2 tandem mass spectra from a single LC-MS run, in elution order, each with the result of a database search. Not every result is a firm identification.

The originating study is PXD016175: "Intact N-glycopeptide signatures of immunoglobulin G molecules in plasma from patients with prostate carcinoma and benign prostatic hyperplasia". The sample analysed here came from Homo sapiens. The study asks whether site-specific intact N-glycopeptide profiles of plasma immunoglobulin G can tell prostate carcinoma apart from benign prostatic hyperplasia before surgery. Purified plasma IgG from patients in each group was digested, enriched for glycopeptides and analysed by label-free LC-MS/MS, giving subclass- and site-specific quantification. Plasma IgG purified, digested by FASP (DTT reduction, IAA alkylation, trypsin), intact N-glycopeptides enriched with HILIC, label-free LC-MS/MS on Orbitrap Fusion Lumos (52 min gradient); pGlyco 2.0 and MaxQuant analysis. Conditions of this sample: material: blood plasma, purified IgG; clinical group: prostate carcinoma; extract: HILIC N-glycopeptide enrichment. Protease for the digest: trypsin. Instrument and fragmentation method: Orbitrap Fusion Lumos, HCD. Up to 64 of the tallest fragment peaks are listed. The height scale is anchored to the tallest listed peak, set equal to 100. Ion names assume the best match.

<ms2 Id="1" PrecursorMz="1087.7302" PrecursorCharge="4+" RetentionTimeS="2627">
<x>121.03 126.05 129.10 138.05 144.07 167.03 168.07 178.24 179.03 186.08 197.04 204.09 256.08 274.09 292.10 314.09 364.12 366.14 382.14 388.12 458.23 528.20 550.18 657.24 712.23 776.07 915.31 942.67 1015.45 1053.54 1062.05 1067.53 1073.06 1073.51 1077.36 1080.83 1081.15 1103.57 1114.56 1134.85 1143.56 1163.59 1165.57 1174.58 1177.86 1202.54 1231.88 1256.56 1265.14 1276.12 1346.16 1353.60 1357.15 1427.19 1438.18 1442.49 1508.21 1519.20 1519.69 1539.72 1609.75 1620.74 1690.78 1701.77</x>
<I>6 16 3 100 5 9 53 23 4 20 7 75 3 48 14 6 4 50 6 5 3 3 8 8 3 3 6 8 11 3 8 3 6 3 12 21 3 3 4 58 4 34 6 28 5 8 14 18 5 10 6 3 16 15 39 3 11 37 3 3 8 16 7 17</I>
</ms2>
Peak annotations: -
Candidate peptides: no peptide assigned

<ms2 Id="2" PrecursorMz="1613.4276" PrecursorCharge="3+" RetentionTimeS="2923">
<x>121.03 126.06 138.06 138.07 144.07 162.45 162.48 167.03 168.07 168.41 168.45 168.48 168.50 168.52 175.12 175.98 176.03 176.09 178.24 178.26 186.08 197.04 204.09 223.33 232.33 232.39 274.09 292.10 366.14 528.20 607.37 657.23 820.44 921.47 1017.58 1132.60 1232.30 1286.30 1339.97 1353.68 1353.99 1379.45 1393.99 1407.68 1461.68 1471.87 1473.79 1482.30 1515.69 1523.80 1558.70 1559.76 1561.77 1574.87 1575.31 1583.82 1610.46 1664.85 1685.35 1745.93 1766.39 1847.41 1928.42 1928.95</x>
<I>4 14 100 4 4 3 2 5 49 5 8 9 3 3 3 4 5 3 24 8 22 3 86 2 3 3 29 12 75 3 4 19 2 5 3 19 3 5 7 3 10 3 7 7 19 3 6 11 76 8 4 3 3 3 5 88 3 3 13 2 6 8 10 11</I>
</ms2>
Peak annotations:
mz,ion
175.12,y1
820.44,y7
921.47,y8
607.37,b5
1017.58,b9
1132.60,b10
1471.87,b13
138.06,HexNAc fragment
144.07,HexNAc fragment
168.07,HexNAc-2H2O
186.08,HexNAc-H2O
204.09,HexNAc
274.09,NeuAc-H2O
292.10,NeuAc
366.14,HexHexNAc
528.20,Hex2HexNAc
657.23,HexHexNAcNeuAc
1482.30,Y0^2
1583.82,Y1^2
1685.35,Y2^2
1766.39,Y3^2
1847.41,Y4^2
Candidate peptides: {"LSLHRPALEDLLLGSEAN[+1872.6505]LTC[+57.0215]TLTGLR with an M+2 precursor": "90%"}
Mods: an N-glycan of composition HexNAc3Hex6NeuAc1 on N18 and carbamidomethylation on C21
Elemental formula: C199H335N41O94S
Calculated mass: 4835.2415 Da
Intensity explained: 64%
Bond coverage: 7 of 26
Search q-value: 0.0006
Order not fixed by the main ion series: L1-R5, P6-E9, G14-L19, C21-L26